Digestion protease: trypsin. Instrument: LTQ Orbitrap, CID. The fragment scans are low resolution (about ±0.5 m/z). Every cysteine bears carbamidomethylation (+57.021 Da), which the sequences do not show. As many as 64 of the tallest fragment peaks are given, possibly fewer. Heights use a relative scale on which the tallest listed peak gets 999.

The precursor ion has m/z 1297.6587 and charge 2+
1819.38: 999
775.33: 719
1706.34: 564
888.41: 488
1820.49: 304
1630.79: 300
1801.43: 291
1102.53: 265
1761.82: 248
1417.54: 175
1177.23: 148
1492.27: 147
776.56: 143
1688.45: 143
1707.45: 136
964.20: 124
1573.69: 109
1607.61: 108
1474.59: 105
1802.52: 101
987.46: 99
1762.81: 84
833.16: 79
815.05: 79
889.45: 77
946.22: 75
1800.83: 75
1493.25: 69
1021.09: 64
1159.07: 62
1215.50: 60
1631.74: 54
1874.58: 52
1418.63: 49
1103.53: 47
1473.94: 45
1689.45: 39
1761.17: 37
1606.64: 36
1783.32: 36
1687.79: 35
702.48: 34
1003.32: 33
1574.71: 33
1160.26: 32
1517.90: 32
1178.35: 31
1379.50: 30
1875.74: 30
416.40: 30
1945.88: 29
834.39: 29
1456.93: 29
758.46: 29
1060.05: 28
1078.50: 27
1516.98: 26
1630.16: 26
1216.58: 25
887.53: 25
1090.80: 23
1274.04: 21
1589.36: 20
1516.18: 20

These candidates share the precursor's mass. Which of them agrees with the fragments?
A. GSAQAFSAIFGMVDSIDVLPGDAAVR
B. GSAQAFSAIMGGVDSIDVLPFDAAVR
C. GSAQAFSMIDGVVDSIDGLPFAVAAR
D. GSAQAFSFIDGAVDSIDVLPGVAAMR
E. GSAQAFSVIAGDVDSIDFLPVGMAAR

It is B, GSAQAFSAIMGGVDSIDVLPFDAAVR. b and y ions matched to peaks: 6 for A, 24 for B, 4 for C, 2 for D and 2 for E.

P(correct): 0.99
Assigned peaks:
ion	m/z
y7+	775.33
b9+	833.16
y8+	888.41
y8+ isotope	889.45
b10-H2O+	946.22
b10+	964.20
y9+	987.46
b11-H2O+	1003.32
b12+	1078.50
y10+	1102.53
y10+ isotope	1103.53
b13+	1177.23
b13+ isotope	1178.35
y11+	1215.50
y11+ isotope	1216.58
b15+	1379.50
y13+	1417.54
y13+ isotope	1418.63
b16-H2O+	1474.59
y15+	1573.69
y15+ isotope	1574.71
b17+	1607.61
y16+	1630.79
y16+ isotope	1631.74
b18-H2O+	1688.45
b18-H2O+ isotope	1689.45
b18+	1706.34
b18+ isotope	1707.45
y17+	1761.82
y17+ isotope	1762.81
y19+	1945.88